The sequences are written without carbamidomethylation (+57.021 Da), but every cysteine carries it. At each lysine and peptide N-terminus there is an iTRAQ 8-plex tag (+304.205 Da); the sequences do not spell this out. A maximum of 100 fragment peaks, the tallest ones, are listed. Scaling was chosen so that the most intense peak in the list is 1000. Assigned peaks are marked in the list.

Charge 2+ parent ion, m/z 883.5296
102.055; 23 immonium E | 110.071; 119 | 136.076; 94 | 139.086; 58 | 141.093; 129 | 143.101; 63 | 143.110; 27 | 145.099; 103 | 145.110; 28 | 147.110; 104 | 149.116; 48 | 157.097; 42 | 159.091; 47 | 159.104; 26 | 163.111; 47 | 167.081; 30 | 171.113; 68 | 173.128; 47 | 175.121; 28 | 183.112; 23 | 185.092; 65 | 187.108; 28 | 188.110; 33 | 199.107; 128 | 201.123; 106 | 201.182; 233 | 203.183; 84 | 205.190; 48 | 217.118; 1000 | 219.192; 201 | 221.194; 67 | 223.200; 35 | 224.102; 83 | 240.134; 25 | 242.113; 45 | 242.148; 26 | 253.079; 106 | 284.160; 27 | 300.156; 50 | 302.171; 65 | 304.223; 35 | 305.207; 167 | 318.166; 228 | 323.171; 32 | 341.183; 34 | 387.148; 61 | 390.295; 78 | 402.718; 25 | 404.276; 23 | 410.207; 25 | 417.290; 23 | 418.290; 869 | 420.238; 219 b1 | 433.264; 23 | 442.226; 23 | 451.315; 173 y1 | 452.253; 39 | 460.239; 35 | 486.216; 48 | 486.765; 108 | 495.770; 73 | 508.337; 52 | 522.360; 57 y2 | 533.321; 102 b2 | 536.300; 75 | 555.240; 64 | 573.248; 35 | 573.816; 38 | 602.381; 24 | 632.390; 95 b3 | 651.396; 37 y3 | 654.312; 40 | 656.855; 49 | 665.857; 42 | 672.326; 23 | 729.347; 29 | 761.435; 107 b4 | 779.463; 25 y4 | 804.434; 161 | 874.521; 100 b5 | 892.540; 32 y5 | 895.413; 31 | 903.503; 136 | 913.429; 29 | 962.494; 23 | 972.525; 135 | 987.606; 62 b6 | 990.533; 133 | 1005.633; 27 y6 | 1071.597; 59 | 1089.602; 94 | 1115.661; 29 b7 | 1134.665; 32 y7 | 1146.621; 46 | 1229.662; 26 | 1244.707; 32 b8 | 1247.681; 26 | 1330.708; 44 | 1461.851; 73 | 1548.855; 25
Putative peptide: DLVELLQEAK
How sure: good, 90%
Calculated monoisotopic mass: 1765.0447 Da; Precursor error: -0.0 ppm; Bond coverage: 9 of 9; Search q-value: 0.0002; Protein: RNA helicase (C7M84_006115, A0A3R7PL42); Location: 659-668; Order taken from the database: none

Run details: The analysed material came from Penaeus vannamei. Recorded for this sample: material: hepatopancreas; treatment: white spot syndrome virus infection; time: 12 h post infection. For digestion, trypsin was used. Tandem mass spectra were obtained on Q Exactive HF.